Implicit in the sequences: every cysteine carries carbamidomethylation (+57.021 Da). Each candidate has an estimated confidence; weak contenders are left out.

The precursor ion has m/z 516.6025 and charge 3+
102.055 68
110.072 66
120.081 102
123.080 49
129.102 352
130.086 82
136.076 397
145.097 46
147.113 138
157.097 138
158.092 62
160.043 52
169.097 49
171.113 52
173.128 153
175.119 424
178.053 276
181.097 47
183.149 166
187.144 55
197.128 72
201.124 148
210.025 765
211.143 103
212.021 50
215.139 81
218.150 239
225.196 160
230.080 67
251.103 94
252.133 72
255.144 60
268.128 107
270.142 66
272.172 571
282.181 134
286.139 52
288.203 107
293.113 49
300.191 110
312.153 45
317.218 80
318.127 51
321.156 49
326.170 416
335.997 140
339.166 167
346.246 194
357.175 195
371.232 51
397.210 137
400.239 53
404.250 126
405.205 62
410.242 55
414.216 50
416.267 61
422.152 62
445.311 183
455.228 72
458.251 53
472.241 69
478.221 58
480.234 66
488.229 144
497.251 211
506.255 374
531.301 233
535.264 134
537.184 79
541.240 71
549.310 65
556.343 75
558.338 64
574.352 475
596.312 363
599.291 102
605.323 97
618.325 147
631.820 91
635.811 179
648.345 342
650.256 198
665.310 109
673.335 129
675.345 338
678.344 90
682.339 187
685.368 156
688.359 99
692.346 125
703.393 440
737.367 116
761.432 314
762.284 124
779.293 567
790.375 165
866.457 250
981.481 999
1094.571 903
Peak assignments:
* 147.113 = y1 +K
* 218.150 = y2 +A
* 346.246 = y3 +K
* 445.311 = y4 +V
* 574.352 = y5 +E
* 703.393 = y6 +E
* 866.457 = y7 +Y
* 981.481 = y8 +D
* 1094.571 = y9 +L
* 596.312 = y10^2 +P
* 286.139 = b3 +SPT
* 357.175 = b4 +A
* 682.339 = b7 +PLD
* 129.102 = y1-H2O
* 130.086 = y1-NH3
* 201.124 = y2-NH3
* 556.343 = y5-H2O
* 268.128 = b3-H2O
* 339.166 = b4-H2O
* 692.346 = b13-H2O^2
* 157.097 = a2
* 252.133 = int PTA-H2O
* 270.142 = int PTA
* 282.181 = int APL
* 326.170 = int PLD
* 422.152 = int YEE
* 102.055 = immonium E
* 136.076 = immonium Y
Leading candidate: SPTAPLDYEEVKAK
Assignment confidence: 0.99
Competing matches: none found
Mods: none | Calculated mass: 1546.7879 Da | Precursor mass error: -1.4 ppm | Explained intensity: 42% | Cleavages seen: 11 of 13 | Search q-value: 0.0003 | Neutral mass: 1546.786 Da | Order taken from the database: S1-T3

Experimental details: Derived from Chlamydomonas reinhardtii. Recorded for this sample: material: isolated lipid droplets; treatment: nitrogen starvation; genotype: abhd1-1 knockout. Protein digestion was performed with trypsin. MS instrument: Q Exactive HF.